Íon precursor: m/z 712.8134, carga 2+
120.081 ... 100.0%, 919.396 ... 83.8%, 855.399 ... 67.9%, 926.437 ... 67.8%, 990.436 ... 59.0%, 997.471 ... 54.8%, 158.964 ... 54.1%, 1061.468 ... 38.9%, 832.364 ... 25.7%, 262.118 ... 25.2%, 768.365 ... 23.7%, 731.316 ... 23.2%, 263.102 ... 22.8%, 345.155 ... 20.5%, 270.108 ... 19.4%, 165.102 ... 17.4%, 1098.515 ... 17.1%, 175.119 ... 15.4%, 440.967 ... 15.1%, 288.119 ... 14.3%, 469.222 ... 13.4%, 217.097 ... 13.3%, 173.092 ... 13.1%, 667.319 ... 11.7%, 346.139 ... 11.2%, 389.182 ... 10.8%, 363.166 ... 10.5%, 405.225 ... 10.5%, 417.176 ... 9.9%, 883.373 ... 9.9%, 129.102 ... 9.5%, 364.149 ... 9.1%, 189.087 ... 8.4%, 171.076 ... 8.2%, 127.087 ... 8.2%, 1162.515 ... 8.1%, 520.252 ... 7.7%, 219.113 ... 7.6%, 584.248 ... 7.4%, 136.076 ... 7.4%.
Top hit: FN[Deamidated]TAASTFDM[Oxidation]FR, 0.95
Formula: C63H89N15O21S | Theoretical neutral mass: 1423.6078 Da | Matched intensity: 78% | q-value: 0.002 | Taxon: Nitrososphaera viennensis | Neutral mass: 1423.612 Da | Order not fixed by the main ion series: F1-N2, M10-F11
Assignments:
  175.119 y1 +R
  469.222 y3 +M[Oxidation]F
  584.248 y4 +D
  731.316 y5 +F
  832.364 y6 +T
  919.396 y7 +S
  990.436 y8 +A
  1061.468 y9 +A
  1162.515 y10 +T
  263.102 b2 +FN[Deamidated]
  364.149 b3 +T
  405.225 y3-CH4SO
  520.252 y4-CH4SO
  667.319 y5-CH4SO
  768.365 y6-CH4SO
  855.399 y7-CH4SO
  926.437 y8-CH4SO
  997.471 y9-CH4SO
  1098.515 y10-CH4SO
  346.139 b3-H2O
  417.176 b4-H2O
  171.076 int ST-H2O
  173.092 int TA
  189.087 int ST
  270.108 int N[Deamidated]TA-H2O
  288.119 int N[Deamidated]TA
  120.081 immonium F

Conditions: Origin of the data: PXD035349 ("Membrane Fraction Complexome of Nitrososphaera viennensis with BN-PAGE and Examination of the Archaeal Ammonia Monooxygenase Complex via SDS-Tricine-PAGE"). Taxon: Nitrososphaera viennensis EN76. Sample conditions: strain: EN76; material: membrane fraction; medium: freshwater medium with ammonium chloride and pyruvate; setting: continuous bioreactor culture; extract: n-dodecyl-beta-D-maltoside solubilised membrane proteins, gel bands. The digestion used trypsin. Instrument for these spectra: Q Exactive HF. Multiply charged fragments may be listed at their singly charged m/z, since the data were charge-deconvoluted.